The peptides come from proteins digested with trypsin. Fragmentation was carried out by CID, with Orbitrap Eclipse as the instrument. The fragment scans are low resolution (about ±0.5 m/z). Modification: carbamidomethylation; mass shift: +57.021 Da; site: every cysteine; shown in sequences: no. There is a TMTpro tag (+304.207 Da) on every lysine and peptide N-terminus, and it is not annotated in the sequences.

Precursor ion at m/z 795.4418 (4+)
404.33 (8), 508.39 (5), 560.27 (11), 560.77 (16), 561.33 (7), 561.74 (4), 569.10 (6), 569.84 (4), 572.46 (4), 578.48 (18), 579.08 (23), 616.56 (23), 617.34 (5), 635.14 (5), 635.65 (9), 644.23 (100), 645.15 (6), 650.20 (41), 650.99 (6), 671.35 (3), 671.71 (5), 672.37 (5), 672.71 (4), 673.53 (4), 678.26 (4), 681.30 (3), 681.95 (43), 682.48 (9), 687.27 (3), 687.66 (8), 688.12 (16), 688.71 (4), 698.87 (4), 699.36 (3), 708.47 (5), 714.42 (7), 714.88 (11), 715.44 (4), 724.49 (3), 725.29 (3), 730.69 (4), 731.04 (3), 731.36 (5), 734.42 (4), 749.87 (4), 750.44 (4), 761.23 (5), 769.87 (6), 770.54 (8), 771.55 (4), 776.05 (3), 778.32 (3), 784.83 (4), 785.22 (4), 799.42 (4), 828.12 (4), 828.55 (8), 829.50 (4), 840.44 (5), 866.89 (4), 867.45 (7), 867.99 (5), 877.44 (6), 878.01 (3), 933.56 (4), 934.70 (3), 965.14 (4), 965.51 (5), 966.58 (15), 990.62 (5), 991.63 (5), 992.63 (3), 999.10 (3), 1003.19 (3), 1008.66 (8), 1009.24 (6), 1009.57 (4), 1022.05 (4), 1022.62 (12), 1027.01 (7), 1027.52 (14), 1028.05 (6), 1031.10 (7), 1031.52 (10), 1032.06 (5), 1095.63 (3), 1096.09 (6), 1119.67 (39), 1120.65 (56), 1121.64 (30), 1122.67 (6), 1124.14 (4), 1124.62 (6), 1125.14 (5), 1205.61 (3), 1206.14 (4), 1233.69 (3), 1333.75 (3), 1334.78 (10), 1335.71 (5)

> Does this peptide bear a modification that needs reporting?
No.

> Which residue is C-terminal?
R, arginine.

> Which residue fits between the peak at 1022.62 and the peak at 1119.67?
Between the peaks lies a gap of 97.05, matching proline (P), for which the residue mass is 97.05.

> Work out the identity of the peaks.
828.55: y7, 1022.62: y9 +GH, 1119.67: y10 +P, 560.27: y10²⁺, 1333.75: y12 +TL, 404.33: b1 +V, 572.46: b3 +PA, 770.54: b5 +VV, 933.56: b6 +Y, 990.62: b7 +G, 578.48: b14³⁺, 687.66: b17³⁺ +ITL, 682.48: y6-NH3, 714.88: b11²⁺ or y13-H2O²⁺, 771.55: b5 M+1, 829.50: y7 M+1

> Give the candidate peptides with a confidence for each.
VPAVVYGHGNEPAHITLPGHELNLALR (99%)

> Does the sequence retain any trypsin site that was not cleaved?
No missed sites.

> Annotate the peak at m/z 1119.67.
Assignment for m/z 1119.67: y10, i.e. the last 10 residues (PGHELNLALR), charge 1+.

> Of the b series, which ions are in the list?
b1, b3, b5, b6, b7, b14 and b17.